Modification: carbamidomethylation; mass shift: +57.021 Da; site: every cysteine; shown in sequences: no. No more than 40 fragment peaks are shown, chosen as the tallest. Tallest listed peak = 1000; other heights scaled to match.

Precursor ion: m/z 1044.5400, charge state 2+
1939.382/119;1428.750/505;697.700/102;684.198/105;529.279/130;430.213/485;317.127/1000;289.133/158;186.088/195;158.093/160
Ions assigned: y14 (1428.750), b2 +NA (186.088), b3 +M (317.127), b4 +I (430.213), b5 +V (529.279), a2 (158.093), a3 (289.133)
Best candidate: NAMIVMPSADLDLAASDLIK, 0.90
Molecular formula: C90H154N22O30S2; Theoretical neutral mass: 2087.0643 Da; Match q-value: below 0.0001; Measured neutral mass: 2087.065 Da

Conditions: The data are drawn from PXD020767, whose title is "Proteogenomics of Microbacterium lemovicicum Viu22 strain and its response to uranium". Origin (species): Microbacterium sp. LEw-1055. Shotgun proteomics of the bacterium Microbacterium lemovicicum Viu22 exposed to 10 µM uranyl nitrate versus an untreated control, sampled at 30 min, 4 h and 24 h. Proteins were identified against a database derived from the strain's complete genome. Sample conditions: strain: Viu22. Protease used: trypsin. These spectra were measured on Q Exactive HF.